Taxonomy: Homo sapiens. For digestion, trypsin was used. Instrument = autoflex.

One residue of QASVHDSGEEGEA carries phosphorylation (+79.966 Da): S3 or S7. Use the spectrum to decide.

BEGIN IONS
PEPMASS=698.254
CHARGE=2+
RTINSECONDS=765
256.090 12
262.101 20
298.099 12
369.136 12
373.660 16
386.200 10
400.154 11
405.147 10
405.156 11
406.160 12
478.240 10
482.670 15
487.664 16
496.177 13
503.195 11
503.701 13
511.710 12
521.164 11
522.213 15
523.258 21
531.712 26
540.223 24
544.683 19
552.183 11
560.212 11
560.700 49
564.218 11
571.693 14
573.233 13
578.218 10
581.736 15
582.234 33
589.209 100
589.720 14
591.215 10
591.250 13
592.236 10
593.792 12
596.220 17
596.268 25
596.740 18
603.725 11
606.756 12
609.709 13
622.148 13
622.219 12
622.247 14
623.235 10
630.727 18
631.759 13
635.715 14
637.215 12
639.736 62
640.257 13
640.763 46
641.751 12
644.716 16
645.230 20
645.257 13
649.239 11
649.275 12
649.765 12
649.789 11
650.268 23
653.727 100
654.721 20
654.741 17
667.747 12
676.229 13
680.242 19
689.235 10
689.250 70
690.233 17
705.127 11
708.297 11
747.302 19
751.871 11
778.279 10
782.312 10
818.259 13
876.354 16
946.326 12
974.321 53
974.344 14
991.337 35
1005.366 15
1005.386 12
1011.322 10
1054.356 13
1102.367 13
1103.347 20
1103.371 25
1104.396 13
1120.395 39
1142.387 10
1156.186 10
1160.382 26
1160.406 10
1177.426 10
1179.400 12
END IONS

Supporting ion data: b4 at 386.200 and b5 at 523.258. Fit: S7, not S3. Site: S7. Peptide: QASVHDS[Phospho]GEEGEA.

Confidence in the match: 0.95
Matched peaks: y4 (405.16); y6 (591.22); b4 (386.20); b5 (523.26); b9 (991.34); b9 2+ (496.18); b10 (1120.40); b10 2+ (560.70); b11 (1177.43); b11 2+ (589.21); b12 2+ (653.73); b9-NH3 (974.32); b9-NH3 2+ (487.66); b10-H2O (1102.37); b10-NH3 (1103.37); b10-H3PO4 2+ (511.71); b10-NH3 2+ (552.18); b11-NH3 (1160.38); b11-H3PO4 2+ (540.22); b12-H2O 2+ (644.72); b12-NH3 2+ (645.23); parent-H3PO4 2+ (649.28); parent-H2O 2+ (689.25)